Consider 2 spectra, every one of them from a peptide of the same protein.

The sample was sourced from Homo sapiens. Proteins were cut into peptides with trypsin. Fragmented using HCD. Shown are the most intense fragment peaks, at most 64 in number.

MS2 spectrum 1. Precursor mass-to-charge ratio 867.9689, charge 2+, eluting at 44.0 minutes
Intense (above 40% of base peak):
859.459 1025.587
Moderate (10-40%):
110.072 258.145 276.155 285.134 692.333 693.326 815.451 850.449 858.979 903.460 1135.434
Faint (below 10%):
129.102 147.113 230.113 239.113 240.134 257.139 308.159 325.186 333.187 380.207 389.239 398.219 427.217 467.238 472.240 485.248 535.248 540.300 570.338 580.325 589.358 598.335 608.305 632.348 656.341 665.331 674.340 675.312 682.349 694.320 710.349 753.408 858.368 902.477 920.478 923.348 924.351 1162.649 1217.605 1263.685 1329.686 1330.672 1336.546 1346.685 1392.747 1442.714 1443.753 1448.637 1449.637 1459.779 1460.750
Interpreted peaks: [(110.072, "imm H"), (129.102, "y1-H2O"), (147.113, "y1"), (230.113, "b2"), (239.113, "internal-TH"), (258.145, "y2-H2O"), (276.155, "y2"), (325.186, "b3-H2O"), (389.239, "y3"), (427.217, "internal-IPES"), (472.240, "b4"), (540.300, "internal-PESLI"), (589.358, "y5"), (608.305, "b11-H2O²⁺"), (632.348, "y11²⁺"), (665.331, "b12-NH3²⁺"), (682.349, "a6"), (692.333, "b6-H2O"), (693.326, "b6-NH3"), (710.349, "b6"), (753.408, "y13²⁺"), (815.451, "y7"), (858.979, "precursor-H2O²⁺"), (859.459, "precursor-NH3²⁺"), (902.477, "b8-H2O"), (903.460, "b8-NH3"), (920.478, "b8"), (1025.587, "y9"), (1162.649, "y10"), (1263.685, "y11"), (1329.686, "b12-NH3"), (1346.685, "b12"), (1392.747, "y12"), (1459.779, "b13")]
Sequence: QTIETHPIPESLIEK (confident)

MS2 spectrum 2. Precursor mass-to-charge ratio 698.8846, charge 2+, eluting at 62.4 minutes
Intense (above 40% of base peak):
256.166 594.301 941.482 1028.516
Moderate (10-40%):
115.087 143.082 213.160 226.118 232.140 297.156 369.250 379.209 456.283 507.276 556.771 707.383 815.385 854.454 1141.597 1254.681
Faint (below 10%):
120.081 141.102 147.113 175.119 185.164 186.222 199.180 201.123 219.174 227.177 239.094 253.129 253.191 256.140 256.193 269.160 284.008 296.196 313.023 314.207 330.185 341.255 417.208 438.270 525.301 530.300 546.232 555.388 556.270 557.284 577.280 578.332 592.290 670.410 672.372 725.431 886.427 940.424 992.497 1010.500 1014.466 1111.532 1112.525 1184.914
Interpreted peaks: [(115.087, "a1"), (120.081, "imm F"), (143.082, "b1"), (175.119, "y1"), (199.180, "internal-LL-CO"), (201.123, "internal-LS"), (227.177, "internal-LL"), (232.140, "y2"), (256.166, "b2"), (296.196, "internal-LLS-H2O"), (314.207, "internal-LLS"), (341.255, "a3"), (369.250, "b3"), (379.209, "y3"), (438.270, "b4-H2O"), (456.283, "b4"), (525.301, "b5-H2O"), (577.280, "y5-NH3"), (594.301, "y5"), (672.372, "b6-H2O"), (707.383, "y6"), (854.454, "y7"), (941.482, "y8"), (1010.500, "y9-H2O"), (1028.516, "y9"), (1141.597, "y10"), (1254.681, "y11")]
Sequence: (carb)-VLLSSFLSQFGR (confident)

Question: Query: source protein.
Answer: RNA 5'-monophosphate methyltransferase (BCDIN3D, Q7Z5W3).

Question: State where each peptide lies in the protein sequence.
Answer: VLLSSFLSQFGR (144-155), QTIETHPIPESLIEK (266-280).

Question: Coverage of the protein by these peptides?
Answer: Coverage by residue: 27 of 292 (9%).